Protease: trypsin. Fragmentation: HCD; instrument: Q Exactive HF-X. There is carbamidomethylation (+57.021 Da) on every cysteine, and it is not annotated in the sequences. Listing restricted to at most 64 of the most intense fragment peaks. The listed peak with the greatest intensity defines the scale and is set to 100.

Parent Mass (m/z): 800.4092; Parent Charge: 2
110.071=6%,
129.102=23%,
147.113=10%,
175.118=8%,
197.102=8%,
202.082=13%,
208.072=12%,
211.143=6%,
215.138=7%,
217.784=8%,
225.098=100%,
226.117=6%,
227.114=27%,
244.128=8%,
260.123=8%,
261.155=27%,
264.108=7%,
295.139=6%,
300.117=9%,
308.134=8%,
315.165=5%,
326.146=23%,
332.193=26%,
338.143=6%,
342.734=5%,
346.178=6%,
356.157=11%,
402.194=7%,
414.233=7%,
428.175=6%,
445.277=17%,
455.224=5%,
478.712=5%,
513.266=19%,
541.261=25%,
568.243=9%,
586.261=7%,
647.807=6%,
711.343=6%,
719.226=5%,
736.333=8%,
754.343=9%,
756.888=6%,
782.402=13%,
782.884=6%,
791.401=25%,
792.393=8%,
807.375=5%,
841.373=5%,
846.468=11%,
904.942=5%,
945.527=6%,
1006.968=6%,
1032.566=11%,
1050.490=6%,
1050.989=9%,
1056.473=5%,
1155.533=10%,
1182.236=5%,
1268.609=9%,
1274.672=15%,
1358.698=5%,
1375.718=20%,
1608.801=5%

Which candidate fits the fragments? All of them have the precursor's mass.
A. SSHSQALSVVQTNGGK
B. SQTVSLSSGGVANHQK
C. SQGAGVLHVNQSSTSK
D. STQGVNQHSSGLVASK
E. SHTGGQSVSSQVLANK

The answer is E, SHTGGQSVSSQVLANK. Matched b and y ion counts: 4 for A, 2 for B, 2 for C, 2 for D and 18 for E.

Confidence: near certain, 99%
Peak identities:
110.071 → imm H
129.102 → y1-H2O
147.113 → y1
197.102 → a2
225.098 → b2
244.128 → y2-NH3
261.155 → y2
308.134 → b3-H2O
315.165 → y3-NH3
326.146 → b3
332.193 → y3
402.194 → internal QSVS
445.277 → y4
568.243 → b6
736.333 → b8-H2O
754.343 → b8
756.888 → y15²⁺
791.401 → p-H2O²⁺
841.373 → b9
846.468 → y8
945.527 → y9
1032.566 → y10
1056.473 → b11
1155.533 → b12
1268.609 → b13
1274.672 → y13
1358.698 → y14-NH3
1375.718 → y14